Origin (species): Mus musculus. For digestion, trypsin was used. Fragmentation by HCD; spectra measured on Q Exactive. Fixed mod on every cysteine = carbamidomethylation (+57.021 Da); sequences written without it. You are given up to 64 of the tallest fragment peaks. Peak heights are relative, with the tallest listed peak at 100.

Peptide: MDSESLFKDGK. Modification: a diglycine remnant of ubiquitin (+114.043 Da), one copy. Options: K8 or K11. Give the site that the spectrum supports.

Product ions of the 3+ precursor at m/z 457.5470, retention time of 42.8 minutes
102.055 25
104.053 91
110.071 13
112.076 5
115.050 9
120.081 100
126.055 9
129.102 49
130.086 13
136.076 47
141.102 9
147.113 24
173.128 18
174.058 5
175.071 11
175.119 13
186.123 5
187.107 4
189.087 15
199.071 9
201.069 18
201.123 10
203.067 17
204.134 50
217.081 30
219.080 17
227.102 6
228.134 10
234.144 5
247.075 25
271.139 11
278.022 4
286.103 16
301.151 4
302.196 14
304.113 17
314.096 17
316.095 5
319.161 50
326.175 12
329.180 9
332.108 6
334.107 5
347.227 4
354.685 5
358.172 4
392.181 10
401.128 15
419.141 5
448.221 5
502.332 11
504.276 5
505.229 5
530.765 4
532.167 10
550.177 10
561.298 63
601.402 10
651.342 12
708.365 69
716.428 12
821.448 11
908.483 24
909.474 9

When tested against y1 at 147.113, y2 at 204.134 and y3 at 319.161, the placement at K8 holds and the placement at K11 does not. With the modification at K8, the peptide reads MDSESLFK[GG]DGK.

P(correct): 0.99
Peak assignments:
120.081 imm F
104.053 imm M
708.365 y5
561.298 y4
319.161 y3
204.134 y2
129.102 y1-H2O
217.081 int(SE)
247.075 b2
102.055 imm E
908.483 y7
147.113 y1
173.128 int(SL-CO)
203.067 int(DS)
304.113 int(SES)
314.096 int(DSE-H2O)
219.080 a2
286.103 int(SES-H2O)
189.087 int(SE-CO)
130.086 y1-NH3
175.071 int(DS-CO)
821.448 y6
532.167 b5-H2O
550.177 b5
201.123 int(SL)
199.071 int(SE-H2O)
332.108 int(DSE)
419.141 int(DSES)
334.107 b3
316.095 b3-H2O
354.685 y5 2+
186.123 y2-H2O
358.172 int(K[GG]D)
301.151 y3-H2O
187.107 y2-NH3